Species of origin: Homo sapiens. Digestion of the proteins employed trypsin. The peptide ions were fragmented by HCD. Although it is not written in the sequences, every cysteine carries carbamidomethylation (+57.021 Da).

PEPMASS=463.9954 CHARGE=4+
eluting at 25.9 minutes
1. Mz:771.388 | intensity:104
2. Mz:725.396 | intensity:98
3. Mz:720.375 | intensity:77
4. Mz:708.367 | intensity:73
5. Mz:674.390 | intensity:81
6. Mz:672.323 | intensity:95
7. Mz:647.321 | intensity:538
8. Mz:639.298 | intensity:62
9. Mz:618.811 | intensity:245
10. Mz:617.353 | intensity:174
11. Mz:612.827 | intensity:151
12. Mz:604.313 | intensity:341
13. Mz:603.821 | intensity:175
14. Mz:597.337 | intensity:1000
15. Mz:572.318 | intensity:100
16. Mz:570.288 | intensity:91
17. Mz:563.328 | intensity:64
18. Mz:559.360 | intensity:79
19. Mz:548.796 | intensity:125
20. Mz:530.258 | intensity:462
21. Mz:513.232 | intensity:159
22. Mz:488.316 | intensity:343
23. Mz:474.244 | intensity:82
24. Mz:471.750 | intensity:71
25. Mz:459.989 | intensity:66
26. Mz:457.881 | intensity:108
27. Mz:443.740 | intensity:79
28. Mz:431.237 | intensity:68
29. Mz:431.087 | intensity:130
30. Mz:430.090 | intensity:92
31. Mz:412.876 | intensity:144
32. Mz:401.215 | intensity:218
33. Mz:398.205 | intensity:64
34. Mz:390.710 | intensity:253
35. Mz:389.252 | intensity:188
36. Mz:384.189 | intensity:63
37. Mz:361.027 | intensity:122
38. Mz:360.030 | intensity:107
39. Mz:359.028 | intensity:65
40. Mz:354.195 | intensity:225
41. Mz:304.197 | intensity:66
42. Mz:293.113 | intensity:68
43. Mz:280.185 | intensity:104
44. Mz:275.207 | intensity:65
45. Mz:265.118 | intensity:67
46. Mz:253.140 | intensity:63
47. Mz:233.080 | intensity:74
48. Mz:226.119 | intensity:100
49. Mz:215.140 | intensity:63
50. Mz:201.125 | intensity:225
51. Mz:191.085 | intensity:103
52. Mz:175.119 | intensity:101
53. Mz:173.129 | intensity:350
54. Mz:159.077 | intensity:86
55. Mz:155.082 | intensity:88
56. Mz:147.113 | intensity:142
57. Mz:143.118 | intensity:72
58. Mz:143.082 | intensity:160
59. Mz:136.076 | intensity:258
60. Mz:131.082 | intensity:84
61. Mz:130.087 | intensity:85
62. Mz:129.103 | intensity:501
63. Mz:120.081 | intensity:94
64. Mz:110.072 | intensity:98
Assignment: KSAQDVQKFM[+15.9949]DAVNKK
Certainty: 99%
Calculated monoisotopic mass: 1851.9513 Da
Share of listed intensity explained: 33%
Protein: Histone-lysine N-methyltransferase SETDB1 (SETDB1, Q15047)
Precursor neutral mass: 1851.952 Da
Order not shown by the fragments: K1-D5, K8-M10
Ion assignments: 147.113 = y1, 275.207 = y2, 389.252 = y3, 488.316 = y4, 559.360 = y5, 280.185 = y5^2, 674.390 = y6, 548.796 = y9^2, 612.827 = y10^2, 530.258 = b5, 129.103 = y1-H2O, 130.087 = y1-NH3, 603.821 = y10-H2O^2, 604.313 = y10-NH3^2, 398.205 = b4-NH3, 513.232 = b5-NH3, 639.298 = b11-NH3^2, 120.081 = Imm-F